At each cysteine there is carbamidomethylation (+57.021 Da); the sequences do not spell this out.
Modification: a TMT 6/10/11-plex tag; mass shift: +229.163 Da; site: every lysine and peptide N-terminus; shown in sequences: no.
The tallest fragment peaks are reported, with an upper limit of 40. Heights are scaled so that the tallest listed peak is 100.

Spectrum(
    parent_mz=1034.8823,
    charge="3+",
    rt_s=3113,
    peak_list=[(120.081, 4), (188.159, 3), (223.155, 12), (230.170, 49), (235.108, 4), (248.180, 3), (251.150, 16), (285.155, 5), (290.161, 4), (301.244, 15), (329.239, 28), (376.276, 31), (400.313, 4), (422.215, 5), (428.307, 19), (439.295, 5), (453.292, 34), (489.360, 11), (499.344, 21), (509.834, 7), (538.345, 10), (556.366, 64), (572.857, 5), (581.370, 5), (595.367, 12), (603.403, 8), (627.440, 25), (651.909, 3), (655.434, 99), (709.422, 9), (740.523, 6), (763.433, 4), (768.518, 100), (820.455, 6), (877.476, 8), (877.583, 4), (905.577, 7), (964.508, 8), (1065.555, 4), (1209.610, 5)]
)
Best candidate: VVAGVLHLGNIDFEEAGSTSGGCNLK
Match confidence: 99%
Modifications: only the fixed ones; Bonds covered: 21 of 25; Measured neutral mass: 3101.625 Da; Residues the ladder does not order: F13-A16, G17-S18
Assigned peaks: [(768.52, "b(6)+"), (655.43, "b(5)+"), (556.37, "b(4)+"), (230.17, "tag ion"), (453.29, "b(7)++"), (376.28, "y(1)+"), (329.24, "b(1)+"), (627.44, "a(5)+"), (499.34, "b(3)+"), (428.31, "b(2)+"), (251.15, "internal-LH"), (301.24, "a(1)+"), (223.16, "internal-LH-CO"), (595.37, "b(10)++"), (489.36, "y(2)+"), (538.35, "b(9)++"), (709.42, "b(12)++"), (964.51, "y(7)+"), (603.40, "y(3)+"), (877.48, "y(6)+"), (509.83, "b(8)++"), (905.58, "b(7)+"), (740.52, "a(6)+"), (820.46, "y(5)+"), (285.16, "internal-LGN"), (1209.61, "y(10)+"), (422.22, "internal-HLGN"), (120.08, "immonium F"), (763.43, "y(4)+"), (877.58, "a(7)+"), (400.31, "a(2)+"), (1065.56, "y(8)+"), (651.91, "b(11)++")]

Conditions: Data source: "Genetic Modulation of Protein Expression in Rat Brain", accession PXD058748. The sample material stems from Rattus norvegicus. Sample details: material: whole brain. The digest was prepared with trypsin. Note that the data were acquired on Orbitrap Fusion with HCD fragmentation.